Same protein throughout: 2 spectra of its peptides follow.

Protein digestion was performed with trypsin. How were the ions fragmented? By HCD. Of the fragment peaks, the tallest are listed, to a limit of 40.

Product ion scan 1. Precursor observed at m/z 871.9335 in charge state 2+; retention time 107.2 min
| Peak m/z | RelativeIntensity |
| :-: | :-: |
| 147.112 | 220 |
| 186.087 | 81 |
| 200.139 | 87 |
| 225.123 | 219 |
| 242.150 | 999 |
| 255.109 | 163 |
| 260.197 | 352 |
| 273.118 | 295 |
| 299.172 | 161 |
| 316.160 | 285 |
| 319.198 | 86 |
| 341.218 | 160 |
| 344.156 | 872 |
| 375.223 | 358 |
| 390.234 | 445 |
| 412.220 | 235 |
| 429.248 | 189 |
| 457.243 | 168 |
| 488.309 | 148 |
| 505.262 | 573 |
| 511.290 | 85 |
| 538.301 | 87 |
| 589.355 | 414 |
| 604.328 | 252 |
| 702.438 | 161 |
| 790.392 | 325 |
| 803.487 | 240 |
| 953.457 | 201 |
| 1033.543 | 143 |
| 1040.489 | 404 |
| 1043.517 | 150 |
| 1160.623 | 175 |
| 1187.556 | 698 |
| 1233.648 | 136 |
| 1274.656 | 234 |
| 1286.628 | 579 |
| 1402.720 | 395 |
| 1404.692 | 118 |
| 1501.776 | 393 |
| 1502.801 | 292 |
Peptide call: GTNAIVFSYGEVN[+0.9840]ATAK
Certainty: 99%
Peak identities: b4 344.156; y11 1187.556; y12 1286.628; y5 505.262; y4 390.234; y10 1040.489; y8 790.392; b3 273.118; a4 316.160; y6 604.328; y1 147.112; a5 429.248; b5 457.243; b3-H2O 255.109; int NAI 299.172; b6-H2O 538.301; y2-H2O 200.139; y3 319.198; int NA 186.087

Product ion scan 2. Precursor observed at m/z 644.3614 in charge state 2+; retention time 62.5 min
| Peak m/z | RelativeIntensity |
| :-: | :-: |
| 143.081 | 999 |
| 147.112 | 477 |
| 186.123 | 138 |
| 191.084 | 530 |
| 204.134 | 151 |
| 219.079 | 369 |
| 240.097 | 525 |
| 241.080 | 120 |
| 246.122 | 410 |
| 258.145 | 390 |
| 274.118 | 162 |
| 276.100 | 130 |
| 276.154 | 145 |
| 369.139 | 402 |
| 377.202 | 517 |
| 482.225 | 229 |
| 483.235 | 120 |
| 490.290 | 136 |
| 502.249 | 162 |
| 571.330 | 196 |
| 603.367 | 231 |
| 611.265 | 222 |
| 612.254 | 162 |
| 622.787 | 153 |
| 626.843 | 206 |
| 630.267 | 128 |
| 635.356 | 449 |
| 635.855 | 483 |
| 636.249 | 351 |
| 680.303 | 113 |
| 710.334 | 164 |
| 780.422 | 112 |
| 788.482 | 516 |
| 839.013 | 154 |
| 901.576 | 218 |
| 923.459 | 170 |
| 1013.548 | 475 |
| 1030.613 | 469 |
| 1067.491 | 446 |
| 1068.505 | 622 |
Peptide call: EQEIK[+57.0215]LITEK
Certainty: 90%
Peak identities: b2-H2O 240.097; y3 377.202; y6 788.482; precursor-NH3 2+ 635.855; y1 147.112; y8 1030.613; precursor-H2O 2+ 635.356; b3-H2O 369.139; y2-H2O 258.145; y5 603.367; b4-H2O 482.225; y7 901.576; y9-NH3 2+ 571.330; y2 276.154; y4 490.290; b2-NH3 241.080; b6-H2O 780.422

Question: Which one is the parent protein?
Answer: Large ribosomal subunit protein uL10 (rplJ, Q6MJ05, Bdellovibrio bacteriovorus).

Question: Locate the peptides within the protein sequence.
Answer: EQEIKLITEK (14-23), GTNAIVFSYGEVNATAK (85-101).

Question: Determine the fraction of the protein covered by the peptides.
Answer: Coverage 15% (27/182 residues).